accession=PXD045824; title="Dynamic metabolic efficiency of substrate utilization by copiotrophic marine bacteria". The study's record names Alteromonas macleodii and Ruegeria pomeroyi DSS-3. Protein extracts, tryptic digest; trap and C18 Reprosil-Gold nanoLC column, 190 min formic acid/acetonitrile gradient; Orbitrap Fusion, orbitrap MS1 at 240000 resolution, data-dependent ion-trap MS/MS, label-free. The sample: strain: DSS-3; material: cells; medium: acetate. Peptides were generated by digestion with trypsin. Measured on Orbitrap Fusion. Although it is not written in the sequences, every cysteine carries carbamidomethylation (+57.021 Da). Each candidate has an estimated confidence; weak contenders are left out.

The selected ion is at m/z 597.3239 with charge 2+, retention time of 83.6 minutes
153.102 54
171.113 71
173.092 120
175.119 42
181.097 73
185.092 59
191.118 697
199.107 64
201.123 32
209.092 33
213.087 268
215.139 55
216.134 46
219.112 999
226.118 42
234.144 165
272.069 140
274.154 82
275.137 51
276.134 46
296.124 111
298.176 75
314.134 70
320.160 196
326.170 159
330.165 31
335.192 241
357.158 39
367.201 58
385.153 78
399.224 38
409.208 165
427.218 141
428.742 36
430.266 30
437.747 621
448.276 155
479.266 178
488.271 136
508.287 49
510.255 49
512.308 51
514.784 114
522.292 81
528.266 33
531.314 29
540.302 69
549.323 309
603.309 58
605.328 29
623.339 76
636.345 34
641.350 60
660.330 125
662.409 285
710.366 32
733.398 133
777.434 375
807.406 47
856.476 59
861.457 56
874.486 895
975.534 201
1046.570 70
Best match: FATPDITLTSK, probability 0.99
Modifications: none; Formula: C54H88N12O18; Theoretical neutral mass: 1192.6340 Da; Bond coverage: 9 of 10; Taxon: Ruegeria pomeroyi; Residues the ladder does not order: S10-K11
Fragment matches: 171.113 internal-TP-CO, 173.092 internal-AT, 181.097 internal-TP-H2O, 185.092 internal-PD-CO, 191.118 a2+, 199.107 internal-TP, 213.087 internal-PD, 215.139 internal-IT, 216.134 y2-H2O+, 219.112 b2+, 234.144 y2+, 296.124 internal-TPD-H2O, 314.134 internal-TPD, 320.160 b3+, 326.170 internal-PDI, 330.165 internal-DIT, 335.192 y3+, 427.218 internal-TPDI, 428.742 y8-H2O++, 430.266 y4-H2O+, 437.747 y8++, 448.276 y4+, 479.266 y9-H2O++, 488.271 y9++, 514.784 y10-H2O++, 531.314 y5-H2O+, 540.302 internal-PDITL, 549.323 y5+, 641.350 internal-PDITLT, 662.409 y6+, 777.434 y7+, 856.476 y8-H2O+, 874.486 y8+, 975.534 y9+, 1046.570 y10+
Further peaks fit a co-eluting peptide: EFKVEANIGAPQVAYR, charge 3, m/z 597.98; its peaks: 175.119 y1+, 508.287 y4+, 636.345 y5+, 733.398 y6+, 861.457 y8+